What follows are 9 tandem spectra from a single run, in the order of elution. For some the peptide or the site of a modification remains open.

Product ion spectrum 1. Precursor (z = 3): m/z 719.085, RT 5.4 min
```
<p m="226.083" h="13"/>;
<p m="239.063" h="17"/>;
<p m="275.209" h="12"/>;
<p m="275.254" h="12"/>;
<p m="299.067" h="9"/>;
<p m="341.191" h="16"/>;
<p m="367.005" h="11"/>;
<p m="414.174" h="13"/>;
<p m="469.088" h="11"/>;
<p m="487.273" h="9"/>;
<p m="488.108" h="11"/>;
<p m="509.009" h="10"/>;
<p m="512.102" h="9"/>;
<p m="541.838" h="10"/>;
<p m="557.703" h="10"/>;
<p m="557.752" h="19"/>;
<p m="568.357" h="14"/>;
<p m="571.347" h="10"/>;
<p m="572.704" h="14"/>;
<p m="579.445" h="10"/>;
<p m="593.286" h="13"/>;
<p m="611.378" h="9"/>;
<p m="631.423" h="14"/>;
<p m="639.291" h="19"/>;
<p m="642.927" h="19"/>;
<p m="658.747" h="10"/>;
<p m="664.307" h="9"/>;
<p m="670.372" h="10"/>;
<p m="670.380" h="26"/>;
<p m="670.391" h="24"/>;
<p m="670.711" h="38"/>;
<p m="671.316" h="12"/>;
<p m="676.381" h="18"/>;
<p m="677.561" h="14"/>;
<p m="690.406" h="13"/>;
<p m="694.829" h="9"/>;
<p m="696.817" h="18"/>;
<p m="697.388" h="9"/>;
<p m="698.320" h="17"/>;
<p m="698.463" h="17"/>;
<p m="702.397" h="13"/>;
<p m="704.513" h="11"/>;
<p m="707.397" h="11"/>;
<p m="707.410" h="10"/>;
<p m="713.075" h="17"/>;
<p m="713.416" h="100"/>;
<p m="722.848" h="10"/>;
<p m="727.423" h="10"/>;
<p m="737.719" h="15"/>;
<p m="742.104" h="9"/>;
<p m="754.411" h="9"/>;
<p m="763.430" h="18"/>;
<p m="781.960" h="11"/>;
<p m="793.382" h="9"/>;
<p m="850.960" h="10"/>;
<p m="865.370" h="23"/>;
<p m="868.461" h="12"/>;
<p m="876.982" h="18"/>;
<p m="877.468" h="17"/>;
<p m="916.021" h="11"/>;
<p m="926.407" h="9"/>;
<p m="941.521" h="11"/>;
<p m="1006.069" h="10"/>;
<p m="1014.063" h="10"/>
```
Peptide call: GIRAKRAKEAAEQDVEKKK
Assignment confidence: tentative, 60%
Labelled peaks: y2+ at 275.209, y5+ at 631.423, b16++ at 876.982, b14-NH3++ at 754.411, b16-NH3++ at 868.461, parent-H2O+++ at 713.075, parent-NH3+++ at 713.416

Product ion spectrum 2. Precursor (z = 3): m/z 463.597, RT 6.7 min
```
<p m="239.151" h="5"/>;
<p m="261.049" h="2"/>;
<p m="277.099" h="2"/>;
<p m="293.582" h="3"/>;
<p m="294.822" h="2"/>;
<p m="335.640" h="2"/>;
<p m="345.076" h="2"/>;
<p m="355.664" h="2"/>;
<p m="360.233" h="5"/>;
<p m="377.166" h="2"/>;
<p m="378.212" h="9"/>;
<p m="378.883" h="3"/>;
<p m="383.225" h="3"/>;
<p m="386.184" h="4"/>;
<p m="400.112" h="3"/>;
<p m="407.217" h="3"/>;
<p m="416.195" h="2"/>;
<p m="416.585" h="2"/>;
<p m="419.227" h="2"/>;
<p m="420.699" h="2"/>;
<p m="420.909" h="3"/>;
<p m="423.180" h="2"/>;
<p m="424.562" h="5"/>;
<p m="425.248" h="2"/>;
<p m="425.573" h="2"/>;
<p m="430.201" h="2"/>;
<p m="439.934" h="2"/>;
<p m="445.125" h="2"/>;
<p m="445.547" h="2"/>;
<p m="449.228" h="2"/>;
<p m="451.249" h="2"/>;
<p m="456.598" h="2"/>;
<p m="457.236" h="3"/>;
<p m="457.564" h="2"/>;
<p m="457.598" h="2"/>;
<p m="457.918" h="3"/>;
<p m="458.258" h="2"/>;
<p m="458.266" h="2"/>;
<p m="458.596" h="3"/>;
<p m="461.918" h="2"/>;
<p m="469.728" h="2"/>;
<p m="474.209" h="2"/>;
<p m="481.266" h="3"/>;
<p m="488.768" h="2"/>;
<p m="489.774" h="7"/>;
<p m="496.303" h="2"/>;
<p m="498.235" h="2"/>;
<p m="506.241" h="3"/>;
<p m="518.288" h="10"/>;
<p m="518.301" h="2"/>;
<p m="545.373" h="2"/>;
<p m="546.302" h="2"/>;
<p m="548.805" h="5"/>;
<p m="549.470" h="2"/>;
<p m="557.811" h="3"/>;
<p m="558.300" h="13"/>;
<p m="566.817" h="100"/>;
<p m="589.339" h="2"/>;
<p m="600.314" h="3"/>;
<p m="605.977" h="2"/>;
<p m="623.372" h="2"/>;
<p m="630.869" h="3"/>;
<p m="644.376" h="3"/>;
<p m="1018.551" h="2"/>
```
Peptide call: QKPGGSDFLRKR
Assignment confidence: good, 90%
Modified residues: none
Theoretical neutral mass: 1387.7684 Da
Bond coverage: 5 of 11
Protein match: cAMP-regulated phosphoprotein 19 (Arpp19, P56212)
Labelled peaks: y5++ at 360.233, y8++ at 489.774, y9++ at 518.288, y10++ at 566.817, y10+++ at 378.212, y11++ at 630.869, y11+++ at 420.909, y8-NH3++ at 481.266, y9-NH3+ at 1018.551, y10-H2O++ at 557.811, y10-NH3++ at 558.300, b2-H2O+ at 239.151, parent-H2O+++ at 457.598, parent-NH3+++ at 457.918

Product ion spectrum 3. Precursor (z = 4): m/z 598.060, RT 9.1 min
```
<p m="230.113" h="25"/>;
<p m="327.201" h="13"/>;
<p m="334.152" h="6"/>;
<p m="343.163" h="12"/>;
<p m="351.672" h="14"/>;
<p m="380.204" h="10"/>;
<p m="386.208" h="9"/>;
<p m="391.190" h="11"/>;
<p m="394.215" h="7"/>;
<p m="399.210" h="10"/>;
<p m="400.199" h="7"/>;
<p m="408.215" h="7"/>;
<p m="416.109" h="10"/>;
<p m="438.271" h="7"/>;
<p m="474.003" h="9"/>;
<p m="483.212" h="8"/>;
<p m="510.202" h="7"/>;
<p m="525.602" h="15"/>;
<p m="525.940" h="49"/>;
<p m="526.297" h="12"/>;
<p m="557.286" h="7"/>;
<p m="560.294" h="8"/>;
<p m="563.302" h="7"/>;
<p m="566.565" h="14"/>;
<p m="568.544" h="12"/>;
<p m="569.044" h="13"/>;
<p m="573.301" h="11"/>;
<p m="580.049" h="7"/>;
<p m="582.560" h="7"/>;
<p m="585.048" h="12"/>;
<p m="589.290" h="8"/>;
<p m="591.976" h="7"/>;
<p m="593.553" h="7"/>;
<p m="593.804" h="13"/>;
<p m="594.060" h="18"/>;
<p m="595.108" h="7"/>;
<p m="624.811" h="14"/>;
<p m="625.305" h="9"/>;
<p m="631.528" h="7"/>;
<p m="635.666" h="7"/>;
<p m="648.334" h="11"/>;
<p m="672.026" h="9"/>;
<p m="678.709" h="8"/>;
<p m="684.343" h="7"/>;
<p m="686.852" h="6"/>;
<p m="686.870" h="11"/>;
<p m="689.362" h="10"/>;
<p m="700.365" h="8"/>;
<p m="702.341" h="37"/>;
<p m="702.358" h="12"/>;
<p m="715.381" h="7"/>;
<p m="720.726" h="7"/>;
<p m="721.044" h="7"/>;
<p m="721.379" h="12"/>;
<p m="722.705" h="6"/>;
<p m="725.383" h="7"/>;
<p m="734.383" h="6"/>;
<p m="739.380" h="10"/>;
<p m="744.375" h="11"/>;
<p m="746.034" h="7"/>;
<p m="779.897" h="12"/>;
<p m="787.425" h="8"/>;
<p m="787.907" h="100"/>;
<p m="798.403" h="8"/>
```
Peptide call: TQEKNTLPTKETIEQEKRSE
Assignment confidence: good, 90%
Modified residues: none
Theoretical neutral mass: 2388.2132 Da
Bond coverage: 8 of 19
Protein match: Thymosin beta-10 (Tmsb10, Q6ZWY8)
Labelled peaks: y3+ at 391.190, y5+ at 648.334, y9++ at 560.294, y10++ at 624.811, y12++ at 739.380, y13++ at 787.907, y13+++ at 525.602, y14+++ at 563.302, b2+ at 230.113, b6+ at 702.341, b6++ at 351.672, b7++ at 408.215, b6-H2O+ at 684.343, b6-NH3++ at 343.163, b7-NH3+ at 798.403, b7-H2O++ at 399.210, b13-NH3++ at 734.383, parent-H2O++++ at 593.553, parent-NH3++++ at 593.804, int PTK at 327.201, parent-NH3++++ 13C at 594.060

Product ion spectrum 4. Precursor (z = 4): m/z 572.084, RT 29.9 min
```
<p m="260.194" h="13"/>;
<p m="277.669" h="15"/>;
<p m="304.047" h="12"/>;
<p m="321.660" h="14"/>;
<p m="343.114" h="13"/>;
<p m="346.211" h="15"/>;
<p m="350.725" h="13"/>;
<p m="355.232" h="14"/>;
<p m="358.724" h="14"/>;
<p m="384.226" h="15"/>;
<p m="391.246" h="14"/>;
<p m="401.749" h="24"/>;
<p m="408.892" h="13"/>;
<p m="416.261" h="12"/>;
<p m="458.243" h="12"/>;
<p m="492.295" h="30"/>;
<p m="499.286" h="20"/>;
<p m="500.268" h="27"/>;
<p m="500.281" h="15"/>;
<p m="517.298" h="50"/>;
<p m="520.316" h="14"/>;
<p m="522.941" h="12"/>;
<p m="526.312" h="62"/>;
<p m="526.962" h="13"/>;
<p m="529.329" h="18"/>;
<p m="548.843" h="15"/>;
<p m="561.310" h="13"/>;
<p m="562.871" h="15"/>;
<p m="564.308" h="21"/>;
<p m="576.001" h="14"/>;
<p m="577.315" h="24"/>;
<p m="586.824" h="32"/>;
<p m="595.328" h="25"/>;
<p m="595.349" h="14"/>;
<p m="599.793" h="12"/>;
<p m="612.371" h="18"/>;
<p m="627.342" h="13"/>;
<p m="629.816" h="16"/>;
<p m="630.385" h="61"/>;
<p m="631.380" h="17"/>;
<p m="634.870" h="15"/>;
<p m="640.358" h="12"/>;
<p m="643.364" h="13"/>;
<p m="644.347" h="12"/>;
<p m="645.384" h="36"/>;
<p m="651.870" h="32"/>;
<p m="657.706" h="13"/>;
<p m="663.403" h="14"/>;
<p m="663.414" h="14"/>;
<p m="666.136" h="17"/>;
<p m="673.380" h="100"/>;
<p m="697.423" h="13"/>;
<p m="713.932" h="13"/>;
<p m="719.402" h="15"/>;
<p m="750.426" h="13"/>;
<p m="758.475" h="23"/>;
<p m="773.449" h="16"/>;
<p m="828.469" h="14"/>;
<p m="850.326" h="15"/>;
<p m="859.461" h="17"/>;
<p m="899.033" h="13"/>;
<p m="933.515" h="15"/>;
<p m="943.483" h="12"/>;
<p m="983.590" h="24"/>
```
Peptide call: AGRLQFWTKTLPQKIQELK
Assignment confidence: firm, 99%
Modified residues: none
Theoretical neutral mass: 2284.3056 Da
Bond coverage: 10 of 18
Protein match: Acylcarnitine hydrolase (Ces2c, Q91WG0)
Labelled peaks: y2+ at 260.194, y4+ at 517.298, y5+ at 630.385, y6+ at 758.475, y8+ at 983.590, y8++ at 492.295, y9++ at 548.843, y11++ at 663.414, y12++ at 713.932, b5+ at 526.312, b6+ at 673.380, b7+ at 859.461, b10++ at 595.328, b11++ at 651.870, b14++ at 828.469, y4-H2O+ at 499.286, y4-NH3+ at 500.268, y5-H2O+ at 612.371, b8-NH3+ at 943.483, b10-NH3++ at 586.824, b11-NH3++ at 643.364, a6+ at 645.384

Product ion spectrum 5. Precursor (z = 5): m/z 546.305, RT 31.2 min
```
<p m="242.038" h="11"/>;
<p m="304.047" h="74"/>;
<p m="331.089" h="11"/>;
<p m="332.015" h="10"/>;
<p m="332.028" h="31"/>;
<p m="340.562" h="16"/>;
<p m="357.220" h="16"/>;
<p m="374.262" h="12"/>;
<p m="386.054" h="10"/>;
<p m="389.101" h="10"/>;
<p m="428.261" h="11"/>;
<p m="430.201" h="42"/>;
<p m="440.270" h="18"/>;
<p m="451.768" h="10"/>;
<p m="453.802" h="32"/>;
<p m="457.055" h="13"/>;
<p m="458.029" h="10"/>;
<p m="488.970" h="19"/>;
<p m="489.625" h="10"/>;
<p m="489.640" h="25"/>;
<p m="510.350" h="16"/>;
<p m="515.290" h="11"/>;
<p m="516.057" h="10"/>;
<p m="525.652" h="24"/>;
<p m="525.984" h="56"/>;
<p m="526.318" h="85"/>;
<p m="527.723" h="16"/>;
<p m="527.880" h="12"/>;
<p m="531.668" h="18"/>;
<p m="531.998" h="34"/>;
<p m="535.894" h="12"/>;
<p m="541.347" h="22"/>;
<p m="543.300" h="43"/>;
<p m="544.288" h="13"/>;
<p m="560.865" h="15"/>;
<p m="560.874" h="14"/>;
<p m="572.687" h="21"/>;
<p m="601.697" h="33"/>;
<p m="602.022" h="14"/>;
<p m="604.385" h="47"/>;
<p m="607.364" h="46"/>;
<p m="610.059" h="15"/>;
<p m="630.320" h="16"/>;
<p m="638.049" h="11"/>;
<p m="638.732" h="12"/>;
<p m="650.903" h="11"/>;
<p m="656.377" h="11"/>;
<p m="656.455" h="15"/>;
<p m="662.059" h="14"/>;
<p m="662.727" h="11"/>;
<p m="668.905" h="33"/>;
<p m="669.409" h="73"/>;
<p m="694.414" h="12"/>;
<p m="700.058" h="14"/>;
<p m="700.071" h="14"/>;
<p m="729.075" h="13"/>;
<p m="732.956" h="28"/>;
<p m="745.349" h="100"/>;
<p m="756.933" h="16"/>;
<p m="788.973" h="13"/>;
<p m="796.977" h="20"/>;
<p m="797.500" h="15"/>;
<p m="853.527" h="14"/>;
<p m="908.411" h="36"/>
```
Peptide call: DGRTLSDYNIQKESTLHLVLRLR
Assignment confidence: firm, 99%
Modified residues: none
Theoretical neutral mass: 2726.4828 Da
Bond coverage: 14 of 22
Labelled peaks: y5+ at 656.455, y7++ at 453.802, y8++ at 510.350, y8+++ at 340.562, y9++ at 560.865, y10++ at 604.385, y11++ at 668.905, y12++ at 732.956, y12+++ at 488.970, y13++ at 796.977, y13+++ at 531.668, y14++ at 853.527, y15+++ at 607.364, y17+++ at 700.058, y18+++ at 729.075, b4+ at 430.201, b6+ at 630.320, b7+ at 745.349, b8+ at 908.411, int GRTL at 428.261, y13+++ 13C at 531.998

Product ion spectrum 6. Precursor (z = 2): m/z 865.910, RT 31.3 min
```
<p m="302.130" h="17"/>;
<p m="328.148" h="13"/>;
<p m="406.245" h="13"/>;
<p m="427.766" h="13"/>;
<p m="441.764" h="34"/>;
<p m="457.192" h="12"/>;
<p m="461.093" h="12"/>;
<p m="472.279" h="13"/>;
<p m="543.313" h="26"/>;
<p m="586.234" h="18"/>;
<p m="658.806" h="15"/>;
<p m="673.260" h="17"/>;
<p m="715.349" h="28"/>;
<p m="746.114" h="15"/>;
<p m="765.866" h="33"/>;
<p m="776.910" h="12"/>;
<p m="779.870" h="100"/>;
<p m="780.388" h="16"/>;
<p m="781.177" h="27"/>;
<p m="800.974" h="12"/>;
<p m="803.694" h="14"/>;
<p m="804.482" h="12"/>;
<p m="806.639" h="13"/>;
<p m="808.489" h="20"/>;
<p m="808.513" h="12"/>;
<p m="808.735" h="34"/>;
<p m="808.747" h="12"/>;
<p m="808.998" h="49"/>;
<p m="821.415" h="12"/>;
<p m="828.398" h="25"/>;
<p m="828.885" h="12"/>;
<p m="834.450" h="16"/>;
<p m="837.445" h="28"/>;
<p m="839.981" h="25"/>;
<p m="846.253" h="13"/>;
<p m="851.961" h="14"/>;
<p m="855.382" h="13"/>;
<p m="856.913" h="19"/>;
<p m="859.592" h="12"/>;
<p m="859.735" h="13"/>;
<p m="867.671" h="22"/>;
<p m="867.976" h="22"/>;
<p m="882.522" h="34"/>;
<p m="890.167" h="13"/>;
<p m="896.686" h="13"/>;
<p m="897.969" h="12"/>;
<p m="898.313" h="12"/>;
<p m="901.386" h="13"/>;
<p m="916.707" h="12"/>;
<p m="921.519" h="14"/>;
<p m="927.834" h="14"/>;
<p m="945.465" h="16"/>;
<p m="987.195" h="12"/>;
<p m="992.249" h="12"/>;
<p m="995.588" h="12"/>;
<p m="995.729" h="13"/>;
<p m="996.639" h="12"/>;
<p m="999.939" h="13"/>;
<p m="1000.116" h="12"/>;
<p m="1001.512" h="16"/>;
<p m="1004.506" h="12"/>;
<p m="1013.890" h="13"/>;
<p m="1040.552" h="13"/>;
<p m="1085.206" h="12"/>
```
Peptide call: TPEEESIDWTKIEPG
Assignment confidence: firm, 99%
Modified residues: none
Theoretical neutral mass: 1729.8047 Da
Bond coverage: 11 of 14
Protein match: Vesicular integral-membrane protein VIP36 (Lman2, Q9DBH5)
Labelled peaks: y3+ at 302.130, y5+ at 543.313, y8+ at 945.465, b3+ at 328.148, b4+ at 457.192, b5+ at 586.234, b6+ at 673.260, b8+ at 901.386, b11++ at 658.806, b12++ at 715.349, b13++ at 779.870, b14++ at 828.398, y9-H2O+ at 1040.552, parent-H2O++ at 856.913, int TKIE at 472.279

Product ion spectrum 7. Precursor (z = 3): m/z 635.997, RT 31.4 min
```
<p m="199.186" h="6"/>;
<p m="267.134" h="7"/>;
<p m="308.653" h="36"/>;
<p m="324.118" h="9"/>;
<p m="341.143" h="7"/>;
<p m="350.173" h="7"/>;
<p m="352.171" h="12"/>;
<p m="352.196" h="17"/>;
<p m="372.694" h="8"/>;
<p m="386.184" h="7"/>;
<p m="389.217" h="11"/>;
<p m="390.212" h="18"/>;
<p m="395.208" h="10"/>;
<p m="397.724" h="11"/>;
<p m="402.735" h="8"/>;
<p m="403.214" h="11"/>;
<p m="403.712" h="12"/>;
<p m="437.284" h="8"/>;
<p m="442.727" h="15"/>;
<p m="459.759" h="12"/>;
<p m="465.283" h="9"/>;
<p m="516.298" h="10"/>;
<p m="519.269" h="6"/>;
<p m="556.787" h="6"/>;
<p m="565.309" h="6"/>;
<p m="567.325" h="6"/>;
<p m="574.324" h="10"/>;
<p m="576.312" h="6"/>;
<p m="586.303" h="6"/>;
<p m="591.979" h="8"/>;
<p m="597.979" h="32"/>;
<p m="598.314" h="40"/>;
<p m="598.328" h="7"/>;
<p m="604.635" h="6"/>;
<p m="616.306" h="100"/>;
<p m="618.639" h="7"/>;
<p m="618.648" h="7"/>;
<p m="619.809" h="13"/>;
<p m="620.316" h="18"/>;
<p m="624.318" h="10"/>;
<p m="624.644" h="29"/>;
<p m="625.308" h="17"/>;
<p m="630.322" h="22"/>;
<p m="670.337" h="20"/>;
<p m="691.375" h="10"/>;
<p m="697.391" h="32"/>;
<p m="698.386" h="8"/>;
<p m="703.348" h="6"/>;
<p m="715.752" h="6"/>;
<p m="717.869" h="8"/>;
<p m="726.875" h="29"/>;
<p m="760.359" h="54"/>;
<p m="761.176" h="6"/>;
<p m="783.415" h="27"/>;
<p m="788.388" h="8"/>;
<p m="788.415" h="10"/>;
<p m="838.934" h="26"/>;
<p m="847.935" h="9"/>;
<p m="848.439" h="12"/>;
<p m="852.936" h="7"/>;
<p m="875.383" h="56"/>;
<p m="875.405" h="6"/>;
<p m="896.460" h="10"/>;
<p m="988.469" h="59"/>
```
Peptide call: NPELITHILDGSPENTR
Assignment confidence: firm, 99%
Modified residues: none
Theoretical neutral mass: 1904.9592 Da
Bond coverage: 13 of 16
Labelled peaks: y3+ at 390.212, y5+ at 616.306, y5++ at 308.653, y6+ at 703.348, y6++ at 352.171, y7+ at 760.359, y8+ at 875.383, y9+ at 988.469, y11++ at 619.809, y12++ at 670.337, y13++ at 726.875, y14++ at 783.415, y15++ at 847.935, y16++ at 896.460, y16+++ at 597.979, b3+ at 341.143, b5+ at 567.325, b7++ at 403.214, b8++ at 459.759, b9++ at 516.298, y13-H2O++ at 717.869, y15-H2O++ at 838.934, b3-NH3+ at 324.118, b7-NH3+ at 788.388, b10-NH3++ at 565.309, parent-NH3+++ at 630.322, int ITH at 352.196, int LITH at 465.283, int PELITH at 691.375, y16+++ 13C at 598.314, y11++ 13C at 620.316, y15++ 13C at 848.439

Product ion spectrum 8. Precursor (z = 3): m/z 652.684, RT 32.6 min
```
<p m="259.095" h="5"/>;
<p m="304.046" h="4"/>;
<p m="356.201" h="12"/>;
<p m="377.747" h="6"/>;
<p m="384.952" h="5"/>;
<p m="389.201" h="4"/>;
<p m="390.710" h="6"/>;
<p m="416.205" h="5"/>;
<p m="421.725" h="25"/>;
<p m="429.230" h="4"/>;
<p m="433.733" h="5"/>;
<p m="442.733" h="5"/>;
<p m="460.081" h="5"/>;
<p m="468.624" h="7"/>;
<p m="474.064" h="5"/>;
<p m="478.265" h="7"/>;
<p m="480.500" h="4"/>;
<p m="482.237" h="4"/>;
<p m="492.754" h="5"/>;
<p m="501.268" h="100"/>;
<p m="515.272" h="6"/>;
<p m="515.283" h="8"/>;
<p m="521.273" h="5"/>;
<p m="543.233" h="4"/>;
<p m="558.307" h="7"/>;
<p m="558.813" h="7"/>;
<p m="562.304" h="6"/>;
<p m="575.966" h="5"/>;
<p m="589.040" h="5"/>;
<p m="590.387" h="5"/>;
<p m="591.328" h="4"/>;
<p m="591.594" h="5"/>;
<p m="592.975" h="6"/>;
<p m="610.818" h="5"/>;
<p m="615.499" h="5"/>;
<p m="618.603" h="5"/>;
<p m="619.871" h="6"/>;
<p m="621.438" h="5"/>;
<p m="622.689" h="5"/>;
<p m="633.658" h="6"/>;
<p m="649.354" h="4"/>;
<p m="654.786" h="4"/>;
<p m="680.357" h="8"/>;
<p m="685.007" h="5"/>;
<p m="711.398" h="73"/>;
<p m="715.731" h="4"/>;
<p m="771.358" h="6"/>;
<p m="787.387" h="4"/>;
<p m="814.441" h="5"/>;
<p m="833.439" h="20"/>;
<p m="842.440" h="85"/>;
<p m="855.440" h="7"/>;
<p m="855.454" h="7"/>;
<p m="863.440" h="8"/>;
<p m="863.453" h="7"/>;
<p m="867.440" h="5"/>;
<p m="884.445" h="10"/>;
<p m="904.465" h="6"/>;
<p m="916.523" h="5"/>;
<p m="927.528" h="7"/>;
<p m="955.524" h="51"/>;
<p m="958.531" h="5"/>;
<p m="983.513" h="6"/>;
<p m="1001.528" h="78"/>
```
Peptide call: RMGAVPVMIPAQSKDGSIV
Assignment confidence: good, 90%
Modified residues: none
Theoretical neutral mass: 1955.0332 Da
Bond coverage: 8 of 18
Protein match: Coxsackievirus and adenovirus receptor homolog (Cxadr, P97792)
Labelled peaks: y8+ at 833.439, y9+ at 904.465, y10+ at 1001.528, y10++ at 501.268, b4+ at 416.205, b5+ at 515.272, b7+ at 711.398, b7++ at 356.201, b8+ at 842.440, b8++ at 421.725, b9+ at 955.524, b9++ at 478.265, b11++ at 562.304, b17++ at 863.440, y10-H2O+ at 983.513, y10-NH3++ at 492.754, a8+ at 814.441, a9+ at 927.528

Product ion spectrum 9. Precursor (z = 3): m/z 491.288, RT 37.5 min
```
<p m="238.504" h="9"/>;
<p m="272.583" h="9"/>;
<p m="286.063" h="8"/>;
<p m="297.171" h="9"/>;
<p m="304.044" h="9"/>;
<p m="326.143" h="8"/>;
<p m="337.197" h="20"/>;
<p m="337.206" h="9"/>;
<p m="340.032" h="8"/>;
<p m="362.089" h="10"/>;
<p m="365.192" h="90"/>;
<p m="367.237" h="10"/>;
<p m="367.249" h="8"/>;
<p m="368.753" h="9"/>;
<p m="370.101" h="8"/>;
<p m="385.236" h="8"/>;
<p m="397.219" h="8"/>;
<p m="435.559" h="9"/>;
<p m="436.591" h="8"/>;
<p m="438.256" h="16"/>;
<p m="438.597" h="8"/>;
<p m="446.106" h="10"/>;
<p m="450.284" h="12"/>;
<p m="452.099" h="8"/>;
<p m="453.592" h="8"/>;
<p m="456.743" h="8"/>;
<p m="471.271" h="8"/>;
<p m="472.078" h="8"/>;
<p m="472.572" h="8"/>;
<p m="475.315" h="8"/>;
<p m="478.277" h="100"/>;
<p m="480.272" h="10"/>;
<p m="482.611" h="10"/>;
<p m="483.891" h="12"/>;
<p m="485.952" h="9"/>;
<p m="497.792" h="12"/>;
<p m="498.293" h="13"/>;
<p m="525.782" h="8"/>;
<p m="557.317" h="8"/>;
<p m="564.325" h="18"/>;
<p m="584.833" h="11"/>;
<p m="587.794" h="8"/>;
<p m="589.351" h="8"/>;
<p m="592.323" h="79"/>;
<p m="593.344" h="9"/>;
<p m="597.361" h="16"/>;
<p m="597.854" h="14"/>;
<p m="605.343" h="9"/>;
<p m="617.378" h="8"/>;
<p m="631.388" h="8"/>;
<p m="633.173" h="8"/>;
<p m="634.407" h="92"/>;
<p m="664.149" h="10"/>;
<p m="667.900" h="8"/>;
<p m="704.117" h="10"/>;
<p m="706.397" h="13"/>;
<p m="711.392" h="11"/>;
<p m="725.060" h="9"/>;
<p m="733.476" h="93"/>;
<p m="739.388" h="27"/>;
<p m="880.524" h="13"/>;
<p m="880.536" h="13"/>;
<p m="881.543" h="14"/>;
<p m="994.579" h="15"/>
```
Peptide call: HGGLLNFVARKFL
Assignment confidence: firm, 99%
Modified residues: none
Theoretical neutral mass: 1470.8460 Da
Bond coverage: 7 of 12
Protein match: Iron-responsive element-binding protein 2 (Ireb2, Q811J3)
Labelled peaks: y5+ at 634.407, y6+ at 733.476, y6++ at 367.237, y7+ at 880.536, y8+ at 994.579, y8++ at 497.792, y12++ at 667.900, b4+ at 365.192, b5+ at 478.277, b6+ at 592.323, b7+ at 739.388, b11++ at 597.361, y5-NH3+ at 617.378, a4+ at 337.197, a5+ at 450.284, a6+ at 564.325, a7+ at 711.392, y8++ 13C at 498.293, y7+ 13C at 881.543

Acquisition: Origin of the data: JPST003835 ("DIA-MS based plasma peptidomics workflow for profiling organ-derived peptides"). Organism of origin: Mus musculus. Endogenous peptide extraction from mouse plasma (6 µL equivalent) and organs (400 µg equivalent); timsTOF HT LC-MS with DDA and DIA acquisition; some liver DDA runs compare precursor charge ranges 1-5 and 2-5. Sample conditions: material: kidney; extract: endogenous peptide extract. No digest: the peptides were measured without adding a protease. Instrument for these spectra: timsTOF HT.